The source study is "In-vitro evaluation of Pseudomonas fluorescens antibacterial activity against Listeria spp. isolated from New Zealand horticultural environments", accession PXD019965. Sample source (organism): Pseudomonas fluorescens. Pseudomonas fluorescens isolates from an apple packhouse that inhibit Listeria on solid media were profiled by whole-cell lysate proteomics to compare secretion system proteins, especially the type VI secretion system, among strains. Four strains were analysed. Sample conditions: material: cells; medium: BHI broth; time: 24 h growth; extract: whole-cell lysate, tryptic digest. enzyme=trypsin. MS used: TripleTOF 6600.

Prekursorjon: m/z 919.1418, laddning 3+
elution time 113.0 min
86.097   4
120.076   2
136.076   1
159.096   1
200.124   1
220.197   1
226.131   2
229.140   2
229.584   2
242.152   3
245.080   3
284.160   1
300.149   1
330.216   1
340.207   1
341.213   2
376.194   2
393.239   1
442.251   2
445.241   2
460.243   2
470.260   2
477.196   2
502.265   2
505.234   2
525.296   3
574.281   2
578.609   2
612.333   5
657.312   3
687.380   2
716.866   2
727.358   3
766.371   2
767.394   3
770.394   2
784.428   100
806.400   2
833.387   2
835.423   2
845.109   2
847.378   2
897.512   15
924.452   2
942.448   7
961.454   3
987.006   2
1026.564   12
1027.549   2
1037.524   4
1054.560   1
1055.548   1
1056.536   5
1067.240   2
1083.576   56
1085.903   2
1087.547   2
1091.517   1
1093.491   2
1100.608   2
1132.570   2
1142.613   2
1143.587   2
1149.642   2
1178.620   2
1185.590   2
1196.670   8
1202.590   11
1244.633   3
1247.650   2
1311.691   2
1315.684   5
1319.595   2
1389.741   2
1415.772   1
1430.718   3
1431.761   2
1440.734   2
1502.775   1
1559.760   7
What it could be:
* AGLVEAADGGTLFLDEIGELPLEAQAR: 99%
Modifications: none
Formula: C121H195N31O42
Calculated monoisotopic mass: 2754.4076 Da
Error: -1.5 ppm
Intensity explained: 72%
Bonds covered: 16 of 26
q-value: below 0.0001
Neutral mass: 2754.404 Da
Stretches of unproven order: A1-L3, G9-T11, L22-R27
Explained peaks: immonium L/I 86.10, b3 242.15, b4 341.21, b5 470.26, b7 612.33, y6 687.38, b8 727.36, b9-H2O 766.37, y7-NH3 767.39, y7 784.43, y8 897.51, b11-H2O 924.45, b11 942.45, y9 1026.56, b12-H2O 1037.52, b12 1055.55, y10 1083.58, y22++ 1143.59, y11 1196.67, b13 1202.59, b14 1315.68, b15 1430.72, y13 1440.73, b16 1559.76